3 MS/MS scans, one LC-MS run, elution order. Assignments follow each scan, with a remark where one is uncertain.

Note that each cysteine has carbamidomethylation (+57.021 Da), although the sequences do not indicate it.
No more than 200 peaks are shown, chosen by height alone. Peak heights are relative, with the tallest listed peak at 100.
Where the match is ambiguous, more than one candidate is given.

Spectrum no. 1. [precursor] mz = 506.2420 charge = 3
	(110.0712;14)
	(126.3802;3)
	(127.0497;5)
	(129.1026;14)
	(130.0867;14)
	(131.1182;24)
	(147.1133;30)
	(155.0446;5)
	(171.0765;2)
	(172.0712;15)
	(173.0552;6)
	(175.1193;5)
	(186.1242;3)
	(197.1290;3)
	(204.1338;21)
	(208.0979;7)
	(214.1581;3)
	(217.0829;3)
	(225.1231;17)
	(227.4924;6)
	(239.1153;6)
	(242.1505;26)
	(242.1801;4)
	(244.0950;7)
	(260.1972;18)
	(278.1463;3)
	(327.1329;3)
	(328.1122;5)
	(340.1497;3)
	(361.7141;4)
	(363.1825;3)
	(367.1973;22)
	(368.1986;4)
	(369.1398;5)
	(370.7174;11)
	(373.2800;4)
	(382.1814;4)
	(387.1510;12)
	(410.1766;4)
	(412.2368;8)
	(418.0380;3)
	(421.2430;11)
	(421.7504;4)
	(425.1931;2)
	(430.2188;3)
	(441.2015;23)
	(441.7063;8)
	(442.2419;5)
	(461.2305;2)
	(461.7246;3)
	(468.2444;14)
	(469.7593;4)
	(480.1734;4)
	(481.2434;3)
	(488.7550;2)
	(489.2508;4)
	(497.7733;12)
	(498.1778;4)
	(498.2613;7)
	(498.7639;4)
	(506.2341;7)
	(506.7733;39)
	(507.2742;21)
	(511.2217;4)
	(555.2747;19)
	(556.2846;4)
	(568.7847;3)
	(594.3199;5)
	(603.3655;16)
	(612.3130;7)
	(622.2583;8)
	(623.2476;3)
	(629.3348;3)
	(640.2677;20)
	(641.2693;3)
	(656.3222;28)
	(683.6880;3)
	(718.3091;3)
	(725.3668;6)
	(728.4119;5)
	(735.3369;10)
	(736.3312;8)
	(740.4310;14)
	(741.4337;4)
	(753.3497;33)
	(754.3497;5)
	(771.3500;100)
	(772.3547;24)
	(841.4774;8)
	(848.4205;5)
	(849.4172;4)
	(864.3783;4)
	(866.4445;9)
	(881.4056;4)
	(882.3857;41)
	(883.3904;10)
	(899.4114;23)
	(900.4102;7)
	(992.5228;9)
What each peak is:
| m/z | ion |
|---|---|
| 175.12 | y1 |
| 442.24 | y4 |
| 278.15 | y5++ |
| 612.31 | y6 |
| 992.52 | y10 |
| 173.06 | b2 |
| 244.10 | b3 |
| 155.04 | b2-H2O |
| 110.07 | imm. H |
Proposed sequence: DGASGHP(ox)GPIGP(ox)P(ox)GPR (doubtful); or DGASGHPGP(ox)IGP(ox)P(ox)GPR (doubtful)
The peaks do not settle the modification site.

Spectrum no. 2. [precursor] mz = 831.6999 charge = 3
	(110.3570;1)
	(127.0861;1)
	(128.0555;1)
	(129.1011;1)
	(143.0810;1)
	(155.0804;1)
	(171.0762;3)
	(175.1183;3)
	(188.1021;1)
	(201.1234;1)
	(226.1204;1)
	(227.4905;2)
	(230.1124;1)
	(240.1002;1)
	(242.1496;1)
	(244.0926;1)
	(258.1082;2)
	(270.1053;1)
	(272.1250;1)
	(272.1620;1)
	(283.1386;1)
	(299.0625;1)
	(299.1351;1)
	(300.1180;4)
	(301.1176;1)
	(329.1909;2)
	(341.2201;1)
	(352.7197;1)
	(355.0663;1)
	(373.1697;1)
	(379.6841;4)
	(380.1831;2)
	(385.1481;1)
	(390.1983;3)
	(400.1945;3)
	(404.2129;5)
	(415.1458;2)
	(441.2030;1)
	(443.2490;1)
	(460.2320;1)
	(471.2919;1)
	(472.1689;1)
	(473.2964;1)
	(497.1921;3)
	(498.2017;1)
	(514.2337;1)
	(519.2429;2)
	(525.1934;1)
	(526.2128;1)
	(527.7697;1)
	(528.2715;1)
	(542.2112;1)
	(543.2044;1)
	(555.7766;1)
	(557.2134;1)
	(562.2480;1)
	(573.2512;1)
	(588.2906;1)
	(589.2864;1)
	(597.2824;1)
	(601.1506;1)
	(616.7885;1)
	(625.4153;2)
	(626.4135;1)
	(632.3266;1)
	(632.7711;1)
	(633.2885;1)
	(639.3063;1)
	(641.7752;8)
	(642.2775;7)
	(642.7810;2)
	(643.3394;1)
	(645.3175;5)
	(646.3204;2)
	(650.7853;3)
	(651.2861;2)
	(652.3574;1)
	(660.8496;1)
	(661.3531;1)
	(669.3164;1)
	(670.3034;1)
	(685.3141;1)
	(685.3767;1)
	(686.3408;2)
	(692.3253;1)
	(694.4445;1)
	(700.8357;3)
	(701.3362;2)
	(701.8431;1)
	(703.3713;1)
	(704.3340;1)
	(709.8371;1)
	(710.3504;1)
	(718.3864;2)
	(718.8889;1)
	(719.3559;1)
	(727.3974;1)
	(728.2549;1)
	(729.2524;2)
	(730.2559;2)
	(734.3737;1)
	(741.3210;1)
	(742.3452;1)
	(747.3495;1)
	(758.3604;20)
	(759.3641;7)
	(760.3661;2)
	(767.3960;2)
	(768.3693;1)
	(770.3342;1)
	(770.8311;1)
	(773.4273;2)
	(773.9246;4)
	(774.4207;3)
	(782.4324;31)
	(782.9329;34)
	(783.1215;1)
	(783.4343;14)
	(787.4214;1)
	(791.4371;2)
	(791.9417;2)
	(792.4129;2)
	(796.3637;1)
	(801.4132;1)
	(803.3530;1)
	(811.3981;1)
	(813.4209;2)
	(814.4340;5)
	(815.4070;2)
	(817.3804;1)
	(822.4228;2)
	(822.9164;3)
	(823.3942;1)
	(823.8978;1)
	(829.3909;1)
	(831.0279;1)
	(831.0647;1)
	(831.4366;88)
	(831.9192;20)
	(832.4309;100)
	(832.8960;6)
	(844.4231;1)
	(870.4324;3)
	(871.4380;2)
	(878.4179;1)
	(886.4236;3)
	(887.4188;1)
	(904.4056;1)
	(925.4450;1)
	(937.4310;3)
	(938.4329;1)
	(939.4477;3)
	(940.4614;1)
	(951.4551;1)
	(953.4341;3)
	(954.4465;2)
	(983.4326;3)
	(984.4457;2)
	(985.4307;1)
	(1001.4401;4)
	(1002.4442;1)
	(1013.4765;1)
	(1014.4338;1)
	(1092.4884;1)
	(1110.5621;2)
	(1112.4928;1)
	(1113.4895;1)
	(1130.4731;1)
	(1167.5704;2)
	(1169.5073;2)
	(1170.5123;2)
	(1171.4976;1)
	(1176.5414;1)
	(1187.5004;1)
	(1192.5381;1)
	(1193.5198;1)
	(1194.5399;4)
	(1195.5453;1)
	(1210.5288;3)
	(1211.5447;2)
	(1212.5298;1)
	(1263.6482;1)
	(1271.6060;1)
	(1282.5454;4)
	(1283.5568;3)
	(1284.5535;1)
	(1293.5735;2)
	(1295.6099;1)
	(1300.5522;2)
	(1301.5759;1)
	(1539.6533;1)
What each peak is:
| m/z | ion |
|---|---|
| 175.12 | y1 |
| 329.19 | y3 |
| 460.23 | y4 |
| 588.29 | y5 |
| 645.32 | y6 |
| 758.36 | y7 |
| 379.68 | y7++ |
| 829.39 | y8 |
| 886.42 | y9 |
| 244.09 | b3 |
| 301.12 | b4 |
| 937.43 | b11 |
| 1194.54 | b14 |
| 741.32 | y7-NH3 |
| 983.43 | y10-NH3 |
| 1112.49 | y11-NH3 |
| 1169.51 | y12-NH3 |
| 1282.55 | y13-NH3 |
| 641.78 | y13-NH3++ |
| 1539.65 | y16-NH3 |
| 770.33 | y16-NH3++ |
| 1176.54 | b14-H2O |
| 226.12 | internal-AGP |
| 258.11 | internal-P(ox)GS |
| 283.14 | internal-GPAG |
| 299.14 | internal-P(ox)GQ |
| 300.12 | internal-GEP(ox) |
| 380.18 | y7++ 13C |
| 642.28 | y13-NH3++ 13C |
| 642.78 | y13-NH3++ 13C2 |
| 646.32 | y6 13C |
| 759.36 | y7 13C |
| 760.37 | y7 13C2 |
| 770.83 | y16-NH3++ 13C |
| 938.43 | b11 13C |
| 1113.49 | y11-NH3 13C |
| 1170.51 | y12-NH3 13C |
| 1195.55 | b14 13C |
| 1283.56 | y13-NH3 13C |
| 1284.55 | y13-NH3 13C2 |
Proposed sequence: GDAGPAGPKGEP(ox)GSP(ox)GENGAP(ox)GQMGPR (doubtful); or GDAGP(ox)AGPKGEPGSP(ox)GENGAP(ox)GQMGPR (doubtful)
The peaks do not settle the modification site.

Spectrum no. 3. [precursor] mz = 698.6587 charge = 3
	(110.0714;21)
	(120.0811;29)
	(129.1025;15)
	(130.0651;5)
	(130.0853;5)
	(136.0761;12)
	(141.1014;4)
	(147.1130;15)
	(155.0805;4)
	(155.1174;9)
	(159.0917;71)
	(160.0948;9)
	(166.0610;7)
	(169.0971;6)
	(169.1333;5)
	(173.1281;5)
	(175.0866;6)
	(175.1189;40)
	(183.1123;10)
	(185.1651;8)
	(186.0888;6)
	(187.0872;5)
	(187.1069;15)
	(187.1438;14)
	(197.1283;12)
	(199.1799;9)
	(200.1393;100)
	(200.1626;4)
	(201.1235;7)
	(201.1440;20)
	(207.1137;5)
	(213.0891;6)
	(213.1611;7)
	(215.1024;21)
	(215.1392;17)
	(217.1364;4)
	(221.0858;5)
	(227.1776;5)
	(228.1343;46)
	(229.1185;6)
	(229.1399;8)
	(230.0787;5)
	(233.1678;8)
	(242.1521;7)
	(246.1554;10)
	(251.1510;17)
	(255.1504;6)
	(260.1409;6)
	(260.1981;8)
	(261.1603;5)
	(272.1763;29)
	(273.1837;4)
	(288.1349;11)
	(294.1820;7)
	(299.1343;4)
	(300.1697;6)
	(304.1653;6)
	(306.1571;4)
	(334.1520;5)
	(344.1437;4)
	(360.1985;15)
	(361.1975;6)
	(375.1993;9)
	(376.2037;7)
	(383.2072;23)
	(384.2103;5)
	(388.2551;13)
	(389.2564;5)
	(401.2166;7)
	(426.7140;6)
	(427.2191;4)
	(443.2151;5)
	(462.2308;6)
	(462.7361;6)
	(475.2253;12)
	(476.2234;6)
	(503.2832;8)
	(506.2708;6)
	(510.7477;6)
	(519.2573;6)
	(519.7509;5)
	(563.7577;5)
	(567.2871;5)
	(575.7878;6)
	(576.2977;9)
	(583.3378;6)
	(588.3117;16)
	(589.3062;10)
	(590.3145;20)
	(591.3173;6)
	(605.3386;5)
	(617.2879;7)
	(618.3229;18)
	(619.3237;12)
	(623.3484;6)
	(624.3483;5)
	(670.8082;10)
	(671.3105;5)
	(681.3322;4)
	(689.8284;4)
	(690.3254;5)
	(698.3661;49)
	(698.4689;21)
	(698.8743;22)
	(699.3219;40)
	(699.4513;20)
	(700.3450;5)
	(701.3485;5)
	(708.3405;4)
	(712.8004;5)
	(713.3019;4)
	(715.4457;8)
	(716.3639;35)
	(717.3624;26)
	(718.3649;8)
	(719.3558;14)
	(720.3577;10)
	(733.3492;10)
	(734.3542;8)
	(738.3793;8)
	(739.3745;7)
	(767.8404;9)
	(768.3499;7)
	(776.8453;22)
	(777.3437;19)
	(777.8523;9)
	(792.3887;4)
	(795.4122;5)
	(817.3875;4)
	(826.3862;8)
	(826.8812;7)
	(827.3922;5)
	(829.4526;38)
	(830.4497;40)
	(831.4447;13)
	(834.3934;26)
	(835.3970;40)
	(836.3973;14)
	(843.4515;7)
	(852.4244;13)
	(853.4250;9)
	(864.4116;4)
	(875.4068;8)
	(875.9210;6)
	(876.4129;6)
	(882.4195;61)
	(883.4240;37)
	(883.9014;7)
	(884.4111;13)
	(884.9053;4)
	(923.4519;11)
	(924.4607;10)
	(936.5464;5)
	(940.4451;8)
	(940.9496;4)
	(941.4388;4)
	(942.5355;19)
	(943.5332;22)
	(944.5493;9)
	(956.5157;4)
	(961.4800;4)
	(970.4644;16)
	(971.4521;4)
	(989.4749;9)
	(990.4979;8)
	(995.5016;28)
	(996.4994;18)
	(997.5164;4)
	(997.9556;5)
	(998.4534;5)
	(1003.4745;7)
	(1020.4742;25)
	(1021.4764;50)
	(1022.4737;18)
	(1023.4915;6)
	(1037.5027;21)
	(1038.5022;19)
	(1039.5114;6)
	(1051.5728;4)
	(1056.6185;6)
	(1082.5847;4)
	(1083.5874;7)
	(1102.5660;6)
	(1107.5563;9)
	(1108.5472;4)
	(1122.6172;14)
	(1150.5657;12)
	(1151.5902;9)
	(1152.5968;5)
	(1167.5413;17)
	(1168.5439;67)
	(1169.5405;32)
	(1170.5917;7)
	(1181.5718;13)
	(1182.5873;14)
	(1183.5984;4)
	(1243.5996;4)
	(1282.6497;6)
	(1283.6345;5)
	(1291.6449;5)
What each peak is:
| m/z | ion |
|---|---|
| 147.11 | y1 |
| 260.20 | y2 |
| 583.34 | y4 |
| 795.41 | y6 |
| 852.42 | y7 |
| 426.71 | y7++ |
| 670.81 | y11++ |
| 776.85 | y13++ |
| 826.39 | y14++ |
| 883.90 | y15++ |
| 940.45 | y16++ |
| 997.96 | y17++ |
| 215.10 | b2 |
| 443.22 | b4 |
| 129.10 | y1-H2O |
| 130.09 | y1-NH3 |
| 681.33 | y5-NH3 |
| 835.40 | y7-NH3 |
| 767.84 | y13-H2O++ |
| 817.39 | y14-H2O++ |
| 187.11 | a2 |
| 110.07 | imm. H |
| 159.09 | imm. W |
| 160.09 | imm. W 13C |
| 427.22 | y7++ 13C |
| 671.31 | y11++ 13C |
| 777.34 | y13++ 13C |
| 777.85 | y13++ 13C2 |
| 826.88 | y14++ 13C |
| 836.40 | y7-NH3 13C |
| 853.43 | y7 13C |
| 940.95 | y16++ 13C |
| 998.45 | y17++ 13C |
Proposed sequence: VDIDVPDVDVHGPDWHLK, carrying a calcium ion in place of two protons (+37.947 Da) at an undetermined site (tentative)

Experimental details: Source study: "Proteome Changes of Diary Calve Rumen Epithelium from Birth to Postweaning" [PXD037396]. The sample analysed here came from Bos taurus. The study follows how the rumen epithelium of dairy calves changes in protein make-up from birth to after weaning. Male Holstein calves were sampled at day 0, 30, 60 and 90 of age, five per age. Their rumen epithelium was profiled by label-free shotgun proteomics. Recorded for this sample: strain: Holstein; material: rumen epithelium. The peptides come from proteins digested with trypsin. The mass spectrometer used was Q Exactive HF, with HCD as the fragmentation method.